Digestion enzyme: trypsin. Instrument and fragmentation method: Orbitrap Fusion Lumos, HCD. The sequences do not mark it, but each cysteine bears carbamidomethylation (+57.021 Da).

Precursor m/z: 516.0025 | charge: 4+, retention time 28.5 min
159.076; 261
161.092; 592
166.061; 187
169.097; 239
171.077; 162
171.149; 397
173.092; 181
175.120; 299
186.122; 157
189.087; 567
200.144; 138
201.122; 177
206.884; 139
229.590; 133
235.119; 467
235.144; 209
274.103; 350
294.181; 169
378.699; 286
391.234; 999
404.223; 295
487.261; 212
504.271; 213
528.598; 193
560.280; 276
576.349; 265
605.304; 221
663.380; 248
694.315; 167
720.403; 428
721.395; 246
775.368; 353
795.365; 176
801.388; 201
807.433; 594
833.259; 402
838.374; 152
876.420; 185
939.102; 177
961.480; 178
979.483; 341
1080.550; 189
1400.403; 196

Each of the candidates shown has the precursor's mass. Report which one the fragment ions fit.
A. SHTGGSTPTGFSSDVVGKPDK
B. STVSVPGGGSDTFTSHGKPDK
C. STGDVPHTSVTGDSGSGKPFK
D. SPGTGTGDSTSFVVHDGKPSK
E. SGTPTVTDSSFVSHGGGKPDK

STGDVPHTSVTGDSGSGKPFK, choice C. Compare the matched b and y ions: 1 for A, 1 for B, 11 for C, 0 for D and 0 for E.

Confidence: near certain
Ions assigned: 159.076 int. TG; 161.092 a2+; 171.077 b2-H2O+; 186.122 int. GK; 189.087 b2+; 201.122 int. VT; 235.119 int. PH; 274.103 int. TGD; 294.181 y2+; 391.234 y3+; 404.223 y8++; 576.349 y5+; 663.380 y6+; 694.315 b7+; 720.403 y7+; 795.365 b8+; 807.433 y8+; 961.480 y10-H2O+; 979.483 y10+